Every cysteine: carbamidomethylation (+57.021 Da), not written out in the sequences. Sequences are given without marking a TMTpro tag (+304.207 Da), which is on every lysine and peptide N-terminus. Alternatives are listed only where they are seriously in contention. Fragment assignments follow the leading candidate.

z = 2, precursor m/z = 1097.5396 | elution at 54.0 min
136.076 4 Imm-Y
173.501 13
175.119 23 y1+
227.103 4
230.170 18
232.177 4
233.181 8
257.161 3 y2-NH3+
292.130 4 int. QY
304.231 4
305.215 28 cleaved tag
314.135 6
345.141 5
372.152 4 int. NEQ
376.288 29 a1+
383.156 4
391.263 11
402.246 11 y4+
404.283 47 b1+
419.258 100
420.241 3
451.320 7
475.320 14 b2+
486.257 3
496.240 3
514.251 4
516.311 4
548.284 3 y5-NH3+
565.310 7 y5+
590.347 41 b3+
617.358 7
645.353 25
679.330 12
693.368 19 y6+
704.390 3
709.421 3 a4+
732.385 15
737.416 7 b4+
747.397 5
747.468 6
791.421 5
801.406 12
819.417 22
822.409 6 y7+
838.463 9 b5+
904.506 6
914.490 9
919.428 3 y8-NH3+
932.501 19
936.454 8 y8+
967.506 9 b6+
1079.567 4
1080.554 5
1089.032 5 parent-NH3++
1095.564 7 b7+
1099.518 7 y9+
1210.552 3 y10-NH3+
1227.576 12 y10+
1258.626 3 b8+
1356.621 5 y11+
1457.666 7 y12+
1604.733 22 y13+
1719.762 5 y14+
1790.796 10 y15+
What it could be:
- VADFTEQYNEQYGAVR | 0.99
Modified residues: only the fixed ones
Chemical formula: C91[13C]7H145N23[15N]2O32
Theoretical neutral mass: 2193.0663 Da
Precursor error: -0.8 ppm
Bonds covered: 13 of 15
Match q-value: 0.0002
Protein's organism: Rattus norvegicus
Observed mass: 2193.065 Da
Stretches of unproven order: G13-V15

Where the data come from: Sample source (organism): Rattus norvegicus. Recorded for this sample: material: whole brain. The peptides come from proteins digested with trypsin. Acquisition: HCD on Orbitrap Fusion.